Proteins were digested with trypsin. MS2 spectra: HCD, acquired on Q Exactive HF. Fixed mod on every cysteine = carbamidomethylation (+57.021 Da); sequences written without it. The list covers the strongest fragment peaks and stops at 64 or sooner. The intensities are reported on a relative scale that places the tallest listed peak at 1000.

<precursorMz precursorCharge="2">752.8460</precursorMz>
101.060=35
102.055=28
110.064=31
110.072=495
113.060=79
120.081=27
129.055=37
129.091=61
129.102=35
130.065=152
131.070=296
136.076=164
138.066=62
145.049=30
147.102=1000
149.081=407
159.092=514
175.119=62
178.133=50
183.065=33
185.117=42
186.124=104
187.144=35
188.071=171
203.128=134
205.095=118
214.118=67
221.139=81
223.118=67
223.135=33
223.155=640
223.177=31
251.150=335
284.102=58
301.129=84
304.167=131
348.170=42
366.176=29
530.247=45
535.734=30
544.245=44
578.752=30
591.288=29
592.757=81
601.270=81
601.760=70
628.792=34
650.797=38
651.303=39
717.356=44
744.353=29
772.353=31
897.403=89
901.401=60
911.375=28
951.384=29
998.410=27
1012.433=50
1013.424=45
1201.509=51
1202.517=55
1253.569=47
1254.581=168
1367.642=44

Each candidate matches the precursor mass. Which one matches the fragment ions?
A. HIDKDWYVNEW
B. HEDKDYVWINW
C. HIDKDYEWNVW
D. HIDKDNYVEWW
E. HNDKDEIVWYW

Which one? C, HIDKDYEWNVW. Count of matched b and y ions: 5 for A, 3 for B, 11 for C, 5 for D and 4 for E.

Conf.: very strong
Peak labels: a2 at 223.155, W immonium at 159.092, H immonium at 110.072, b2 at 251.150, Y immonium at 136.076, y2 at 304.167, y1 at 205.095, int NV-CO at 186.124, int WN at 301.129, b9++ at 601.270, b9-NH3++ at 592.757, int NV at 214.118, b7 at 901.401, b9 13C at 1202.517, b9 at 1201.509, b8++ at 544.245, y10 at 1367.642, b3-H2O at 348.170, b10++ 13C at 651.303, b10++ at 650.797, b6 at 772.353, b8-NH3++ at 535.734, b5-H2O at 591.288, b3 at 366.176, E immonium at 102.055